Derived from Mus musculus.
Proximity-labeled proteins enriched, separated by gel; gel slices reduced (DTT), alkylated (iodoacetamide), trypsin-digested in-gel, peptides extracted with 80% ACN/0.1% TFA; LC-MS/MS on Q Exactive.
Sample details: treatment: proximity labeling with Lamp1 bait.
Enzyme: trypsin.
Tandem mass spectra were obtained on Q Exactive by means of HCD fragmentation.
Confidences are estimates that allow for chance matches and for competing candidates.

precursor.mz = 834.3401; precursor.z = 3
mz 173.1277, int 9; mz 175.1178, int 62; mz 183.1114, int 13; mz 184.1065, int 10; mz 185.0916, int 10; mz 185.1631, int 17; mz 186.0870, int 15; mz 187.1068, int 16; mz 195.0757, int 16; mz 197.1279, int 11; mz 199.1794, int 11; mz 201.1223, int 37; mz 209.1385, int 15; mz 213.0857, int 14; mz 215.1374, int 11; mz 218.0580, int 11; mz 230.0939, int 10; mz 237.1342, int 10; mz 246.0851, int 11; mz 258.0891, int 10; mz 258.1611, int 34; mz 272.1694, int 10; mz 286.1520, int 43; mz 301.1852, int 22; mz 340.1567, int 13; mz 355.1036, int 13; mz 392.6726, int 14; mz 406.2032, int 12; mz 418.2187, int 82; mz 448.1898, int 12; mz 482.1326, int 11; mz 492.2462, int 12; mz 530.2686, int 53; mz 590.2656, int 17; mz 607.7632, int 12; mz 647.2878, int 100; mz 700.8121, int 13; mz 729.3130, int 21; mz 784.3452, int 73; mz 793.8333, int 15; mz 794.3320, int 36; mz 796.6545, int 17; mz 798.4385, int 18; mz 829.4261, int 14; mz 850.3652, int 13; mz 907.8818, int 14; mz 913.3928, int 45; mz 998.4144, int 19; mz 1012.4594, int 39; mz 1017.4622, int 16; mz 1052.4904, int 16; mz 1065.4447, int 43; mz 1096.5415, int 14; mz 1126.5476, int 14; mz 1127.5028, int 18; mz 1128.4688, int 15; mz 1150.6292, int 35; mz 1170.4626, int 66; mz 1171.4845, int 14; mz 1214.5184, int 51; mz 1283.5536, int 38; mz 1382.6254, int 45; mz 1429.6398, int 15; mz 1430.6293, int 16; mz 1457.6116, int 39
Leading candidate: NPC[+57.0215]GEEDLEGWSDVEHGGDGWR (confidence 99%)
PTMs: carbamidomethylation on C3 | Mass error: -0.0 ppm | Explained intensity: 48% | Bond coverage: 15 of 21 | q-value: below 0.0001 | Protein: F-box only protein 2 (Fbxo2, Q80UW2) | Taxon: Mus musculus | Precursor neutral mass: 2499.998 Da | Order not fixed by the main ion series: N1-C3, G4-E6, G18-D19, G20-W21
Fragment matches: 175.1178 (y1+); 418.2187 (y3+); 590.2656 (y5+); 647.2878 (y6+); 784.3452 (y7+); 392.6726 (y7++); 913.3928 (y8+); 1012.4594 (y9+); 1127.5028 (y10+); 1214.5184 (y11+); 607.7632 (y11++); 700.8121 (y12++); 1457.6116 (y13+); 729.3130 (y13++); 793.8333 (y14++); 850.3652 (y15++); 907.8818 (y16++); 1065.4447 (y19++); 448.1898 (y8-H2O++); 195.0757 (b2-NH3+); 355.1036 (b3-NH3+); 184.1065 (a2+); 218.0580 (C[+57.0215]G internal); 230.0939 (PC[+57.0215]-CO internal); 258.0891 (PC[+57.0215] internal)